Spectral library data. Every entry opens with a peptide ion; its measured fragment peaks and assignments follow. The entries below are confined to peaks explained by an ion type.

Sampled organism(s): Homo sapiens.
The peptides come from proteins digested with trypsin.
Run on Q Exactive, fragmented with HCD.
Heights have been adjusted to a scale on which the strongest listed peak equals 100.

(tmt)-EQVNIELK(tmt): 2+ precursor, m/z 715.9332
230.1701	100	tag ion
331.2173	9	a1
359.2120	15	b1
376.2748	56	y1
487.2715	6	b2
489.3596	16	y2
586.3387	5	b3
618.4014	7	y3
700.3821	16	b4
813.4655	5	b5
845.5263	15	y5
942.5048	7	b6
Estimated probability: 0.99